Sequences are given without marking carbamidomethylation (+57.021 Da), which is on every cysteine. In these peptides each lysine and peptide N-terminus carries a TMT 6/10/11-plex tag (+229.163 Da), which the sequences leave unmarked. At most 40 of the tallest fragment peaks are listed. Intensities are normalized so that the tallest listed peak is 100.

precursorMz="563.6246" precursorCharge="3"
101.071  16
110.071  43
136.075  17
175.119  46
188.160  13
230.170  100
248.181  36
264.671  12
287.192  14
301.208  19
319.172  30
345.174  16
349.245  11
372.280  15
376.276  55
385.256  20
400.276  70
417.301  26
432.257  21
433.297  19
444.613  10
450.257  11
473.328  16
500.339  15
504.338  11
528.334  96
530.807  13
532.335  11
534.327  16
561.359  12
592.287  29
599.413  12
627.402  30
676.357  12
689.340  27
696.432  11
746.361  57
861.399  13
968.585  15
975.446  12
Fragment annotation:
| m/z | ion |
|---|---|
| 101.07 | Q immonium |
| 175.12 | y(1) |
| 230.17 | whole tag |
| 287.19 | b(1) |
| 319.17 | y(3) |
| 345.17 | y(6)++ |
| 372.28 | a(2) |
| 400.28 | b(2) |
| 432.26 | y(4) |
| 500.34 | a(3) |
| 528.33 | b(3) |
| 592.29 | y(5) |
| 627.40 | b(4) |
| 689.34 | y(6) |
| 746.36 | y(7) |
Shortlist:
#1 GIQVSNDGPCLGSR, probability 0.99
Formula: C66[13C]4H118N21[15N]O24S
Theoretical neutral mass: 1687.8515 Da
Error: +0.3 ppm
Matched intensity: 57%
Backbone bonds with an ion: 10 of 13
Taxon: Rattus norvegicus

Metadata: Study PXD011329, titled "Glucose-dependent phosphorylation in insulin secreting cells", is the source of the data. Organism: Rattus norvegicus. Recorded for this sample: strain: INS-1E; material: cell lysate; medium: Krebs-Ringer bicarbonate HEPES buffer; multiplexed conditions: high glucose 16.7 mM and low glucose 2.5 mM at 5, 30 and 60 min. Proteolytic enzyme: trypsin. The mass spectrometer used for acquisition was LTQ Orbitrap Elite.